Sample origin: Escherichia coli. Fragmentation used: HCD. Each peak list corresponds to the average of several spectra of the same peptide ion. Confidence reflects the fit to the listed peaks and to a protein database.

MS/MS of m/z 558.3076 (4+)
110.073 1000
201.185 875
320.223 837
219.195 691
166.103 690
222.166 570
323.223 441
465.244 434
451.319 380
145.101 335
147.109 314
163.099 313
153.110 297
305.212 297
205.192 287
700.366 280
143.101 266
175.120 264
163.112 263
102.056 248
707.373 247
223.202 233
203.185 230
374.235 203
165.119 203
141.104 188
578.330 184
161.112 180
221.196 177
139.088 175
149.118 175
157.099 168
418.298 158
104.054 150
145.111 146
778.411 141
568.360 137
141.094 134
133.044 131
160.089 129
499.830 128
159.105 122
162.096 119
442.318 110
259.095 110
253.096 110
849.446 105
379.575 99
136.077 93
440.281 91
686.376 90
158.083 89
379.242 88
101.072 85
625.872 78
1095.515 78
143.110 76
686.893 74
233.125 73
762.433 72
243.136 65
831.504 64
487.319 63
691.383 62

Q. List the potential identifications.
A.
- [+304.2054]-C[+57.0215]LEAAMDHDK[+304.2054]K[+304.2054] 99%

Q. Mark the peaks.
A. 102.06 is imm(E), 104.05 is imm(M), 110.07 is imm(H), 133.04 is imm(C(cam)), 305.21 is whole tag, 379.24 is y4^3, 379.58 is y4^3+i, 442.32 is y2^2, 451.32 is y1, 465.24 is b1, 499.83 is y3^2, 568.36 is y4^2, 578.33 is b2, 625.87 is y5^2, 691.38 is y6^2, 707.37 is b3, 762.43 is y8^2, 778.41 is b4, 849.45 is b5, 1095.52 is b7

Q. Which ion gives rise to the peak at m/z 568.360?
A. That peak, m/z 568.360, is y4^2: the last 4 residues (HDKK), charge 2+.

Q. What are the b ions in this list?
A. b1, b2, b3, b4, b5 and b7.

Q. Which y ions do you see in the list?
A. y1, y2, y3, y4, y5, y6 and y8.

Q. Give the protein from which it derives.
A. Lon protease (lon, P0A9M0), residues 39 to 49.